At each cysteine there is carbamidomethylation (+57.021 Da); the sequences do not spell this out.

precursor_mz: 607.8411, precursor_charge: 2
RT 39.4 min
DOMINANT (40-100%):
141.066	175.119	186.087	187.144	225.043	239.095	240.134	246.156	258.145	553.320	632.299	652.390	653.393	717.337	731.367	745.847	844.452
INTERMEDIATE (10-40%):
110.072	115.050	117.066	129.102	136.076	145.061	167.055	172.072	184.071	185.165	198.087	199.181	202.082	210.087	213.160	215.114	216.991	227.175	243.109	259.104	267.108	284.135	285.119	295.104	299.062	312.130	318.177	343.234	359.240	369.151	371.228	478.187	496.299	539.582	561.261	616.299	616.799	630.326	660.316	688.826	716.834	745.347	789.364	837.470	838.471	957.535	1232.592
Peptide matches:
- GTVIIVANEGNK (0.99)
Molecular formula: C52H91N15O18
Calculated monoisotopic mass: 1213.6667 Da
Precursor error: +0.8 ppm
Bond coverage: 6 of 11
Neutral mass: 1213.668 Da
Assigned peaks: 318.177: y3 +GNK | 561.261: y5 +NE | 632.299: y6 +A | 731.367: y7 +V | 844.452: y8 +I | 957.535: y9 +I | 258.145: b3 +GTV | 371.228: b4 +I | 129.102: y1-H2O | 141.066: b2-H2O | 240.134: b3-H2O | 343.234: a4

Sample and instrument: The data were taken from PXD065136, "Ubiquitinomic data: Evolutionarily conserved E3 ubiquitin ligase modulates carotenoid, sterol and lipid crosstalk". The sample was prepared from Phaffia rhodozyma. Conditions of this sample: strain: CBS 6938; genotype: wild type; material: cells; time: 12 h culture; extract: K-ε-GG ubiquitin remnant peptide enrichment. Digestion protease: trypsin. Spectra were recorded on Q Exactive HF-X using HCD fragmentation.